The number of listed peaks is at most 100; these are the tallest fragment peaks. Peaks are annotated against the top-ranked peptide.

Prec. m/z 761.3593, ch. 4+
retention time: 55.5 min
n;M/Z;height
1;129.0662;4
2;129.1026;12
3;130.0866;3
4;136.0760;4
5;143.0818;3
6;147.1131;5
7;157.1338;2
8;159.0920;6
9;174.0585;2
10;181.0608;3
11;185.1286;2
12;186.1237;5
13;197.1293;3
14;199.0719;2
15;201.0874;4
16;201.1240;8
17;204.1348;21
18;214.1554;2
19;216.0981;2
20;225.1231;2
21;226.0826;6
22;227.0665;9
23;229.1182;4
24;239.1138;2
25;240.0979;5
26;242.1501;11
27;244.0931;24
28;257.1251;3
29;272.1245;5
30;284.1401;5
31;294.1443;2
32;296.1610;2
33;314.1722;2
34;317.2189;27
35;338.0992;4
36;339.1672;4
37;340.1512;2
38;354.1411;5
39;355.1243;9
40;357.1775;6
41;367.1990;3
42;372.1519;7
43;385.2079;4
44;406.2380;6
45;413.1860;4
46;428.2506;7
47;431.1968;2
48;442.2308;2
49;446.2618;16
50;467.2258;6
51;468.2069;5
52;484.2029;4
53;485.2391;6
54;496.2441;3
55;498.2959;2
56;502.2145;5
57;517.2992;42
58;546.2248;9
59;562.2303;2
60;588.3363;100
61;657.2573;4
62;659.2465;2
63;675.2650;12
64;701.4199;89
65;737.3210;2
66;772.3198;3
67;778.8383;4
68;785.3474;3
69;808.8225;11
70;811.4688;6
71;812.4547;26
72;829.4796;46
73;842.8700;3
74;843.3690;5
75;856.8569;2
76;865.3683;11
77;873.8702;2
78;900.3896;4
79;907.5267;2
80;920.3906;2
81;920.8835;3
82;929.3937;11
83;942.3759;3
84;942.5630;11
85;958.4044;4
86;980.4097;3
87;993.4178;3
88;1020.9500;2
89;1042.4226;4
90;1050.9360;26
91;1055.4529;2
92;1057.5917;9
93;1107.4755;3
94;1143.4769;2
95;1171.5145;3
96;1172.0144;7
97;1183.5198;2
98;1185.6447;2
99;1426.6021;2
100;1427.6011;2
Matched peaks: 147.1131 -> y1; 204.1348 -> y2; 317.2189 -> y3; 446.2618 -> y4; 517.2992 -> y5; 588.3363 -> y6; 701.4199 -> y7; 829.4796 -> y8; 942.5630 -> y9; 1057.5917 -> y10; 1185.6447 -> y11; 174.0585 -> b1; 431.1968 -> b3; 546.2248 -> b4; 675.2650 -> b5; 772.3198 -> b6; 958.4044 -> b7; 808.8225 -> b12²⁺; 865.3683 -> b13²⁺; 929.3937 -> b14²⁺; 993.4178 -> b15²⁺; 1050.9360 -> b16²⁺; 1107.4755 -> b17²⁺; 1171.5145 -> b18²⁺; 129.1026 -> y1-H2O; 130.0866 -> y1-NH3; 186.1237 -> y2-H2O; 428.2506 -> y4-H2O; 811.4688 -> y8-H2O; 812.4547 -> y8-NH3; 406.2380 -> y8-H2O²⁺; 284.1401 -> b2-H2O; 413.1860 -> b3-H2O; 657.2573 -> b5-H2O; 856.8569 -> b13-NH3²⁺; 920.3906 -> b14-H2O²⁺; 920.8835 -> b14-NH3²⁺; 1042.4226 -> b16-NH3²⁺; 143.0818 -> internal AA; 157.1338 -> internal LA-CO; 185.1286 -> internal LA; 201.0874 -> internal AE; 201.1240 -> internal DL-CO; 214.1554 -> internal LQ-CO; 216.0981 -> internal QD-CO; 229.1182 -> internal DL; 242.1501 -> internal LQ; 244.0931 -> internal QD; 257.1251 -> internal QQ; 272.1245 -> internal AAE; 296.1610 -> internal AEL-H2O; 314.1722 -> internal AEL; 357.1775 -> internal QDL; 372.1519 -> internal QQD; 385.2079 -> internal LAAE; 485.2391 -> internal QDLQ; 502.2145 -> internal KEDE; 562.2303 -> internal PWYD; 136.0760 -> Y immonium; 159.0920 -> W immonium; 1172.0144 -> b18²⁺ 13C
First choice: (+42.01)-MKEDEPWYDHQDLQQDLQLAAELGK 99%
Precursor error: +0.1 ppm | Intensity explained: 84% | Bonds covered: 19 of 24 | Protein match: Cerebellar degeneration-related protein 2 (CDR2, Q01850) | Precursor neutral mass: 3041.408 Da | Order taken from the database: K2-E3, Y8-D12

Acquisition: The sample was prepared from Homo sapiens. Fragmentation mode: HCD.